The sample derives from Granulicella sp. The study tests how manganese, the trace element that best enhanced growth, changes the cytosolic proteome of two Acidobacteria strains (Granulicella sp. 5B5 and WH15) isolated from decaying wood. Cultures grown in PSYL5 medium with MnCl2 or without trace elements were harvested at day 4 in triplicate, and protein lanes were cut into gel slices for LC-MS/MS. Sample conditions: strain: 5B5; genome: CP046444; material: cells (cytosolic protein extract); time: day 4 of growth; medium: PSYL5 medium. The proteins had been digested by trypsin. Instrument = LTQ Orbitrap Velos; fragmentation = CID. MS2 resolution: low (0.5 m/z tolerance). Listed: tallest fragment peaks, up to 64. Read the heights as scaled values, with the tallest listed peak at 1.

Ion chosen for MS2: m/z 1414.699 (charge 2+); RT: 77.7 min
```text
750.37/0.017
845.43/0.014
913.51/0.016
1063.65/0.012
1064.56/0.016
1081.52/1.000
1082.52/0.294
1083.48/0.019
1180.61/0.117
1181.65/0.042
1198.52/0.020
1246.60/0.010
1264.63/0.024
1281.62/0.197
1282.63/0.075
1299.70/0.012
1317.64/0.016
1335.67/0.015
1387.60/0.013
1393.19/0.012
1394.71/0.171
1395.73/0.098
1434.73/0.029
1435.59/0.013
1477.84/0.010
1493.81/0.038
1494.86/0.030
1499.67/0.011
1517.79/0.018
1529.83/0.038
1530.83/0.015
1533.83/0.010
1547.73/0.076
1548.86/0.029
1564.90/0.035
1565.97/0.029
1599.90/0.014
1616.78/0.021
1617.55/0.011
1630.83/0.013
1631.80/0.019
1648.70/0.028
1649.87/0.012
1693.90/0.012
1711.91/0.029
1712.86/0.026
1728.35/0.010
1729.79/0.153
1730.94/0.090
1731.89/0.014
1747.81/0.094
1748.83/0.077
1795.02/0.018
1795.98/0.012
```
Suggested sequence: AAEDYLGQSVTEAVITVPAYFNDAQR [90%]
Molecular formula: C125H190N32O43
Matched intensity: 86%
Bond coverage: 7 of 25
Protein match: Chaperone protein DnaK (dnaK, A0A7W7ZFR0)
Location: 123-148
Residues the ladder does not order: A1-E12, P18-Y20, F21-R26
Matched peaks: 750.37 -> y6 | 1081.52 -> y9 | 1082.52 -> y9 M+1 | 1180.61 -> y10 | 1181.65 -> y10 M+1 | 1281.62 -> y11 | 1282.63 -> y11 M+1 | 1394.71 -> y12 | 1395.73 -> y12 M+1 | 1434.73 -> b14 | 1435.59 -> b14 M+1 | 1493.81 -> y13 | 1494.86 -> y13 M+1 | 1529.83 -> b15-H2O | 1547.73 -> b15 | 1548.86 -> b15 M+1 | 1564.90 -> y14 | 1565.97 -> y14 M+1 | 1648.70 -> b16 | 1649.87 -> b16 M+1 | 1729.79 -> b17-H2O | 1730.94 -> b17-H2O M+1 | 1747.81 -> b17 | 1748.83 -> b17 M+1